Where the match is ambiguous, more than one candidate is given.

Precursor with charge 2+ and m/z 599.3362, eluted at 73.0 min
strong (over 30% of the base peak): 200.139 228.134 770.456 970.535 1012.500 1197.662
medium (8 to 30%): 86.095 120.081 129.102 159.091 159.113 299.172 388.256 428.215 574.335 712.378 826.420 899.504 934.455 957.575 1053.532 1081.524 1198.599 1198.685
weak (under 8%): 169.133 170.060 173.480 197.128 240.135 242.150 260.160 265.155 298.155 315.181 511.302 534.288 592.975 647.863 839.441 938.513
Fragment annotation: 1197.66 (p+) | 770.46 (y6+) | 200.14 (a2+) | 970.54 (y8+) | 228.13 (b2+) | 159.09 (imm. W) | 428.22 (b4+) | 299.17 (b3+) | 86.10 (imm. L/I) | 388.26 (y3+) | 574.34 (y4+) | 899.50 (y7+) | 511.30 (int. PVWK) | 242.15 (y2-H2O+) | 260.16 (y2+) | 938.51 (b8+)
Possible identities:
1. NLAEPVWKQL: confident, 99%
Formula: C56H88N14O15; Calculated mass: 1196.6554 Da; Intensity explained: 54%; Bonds covered: 6 of 9; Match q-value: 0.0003; Organism: Homo sapiens
Looks chimeric with: SVWNQRYFV/2 at m/z 599.81, with 265.16 (y2+) | 712.38 (y5+) | 826.42 (y6+) | 934.46 (b7+) | 1012.50 (y7+) | 1081.52 (b8+)

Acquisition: The sample under study is from Homo sapiens. Recorded for this sample: run type: fraction series; strain: SK-N-MC expressing HLA-A*02:01; material: cells; health: Ewing sarcoma; treatment: untreated; extract: HLA class I peptides (bb7.2 immunoprecipitation); fraction: 7. Data were acquired on peptides that had not been treated with a protease. Instrument of acquisition: Orbitrap Fusion.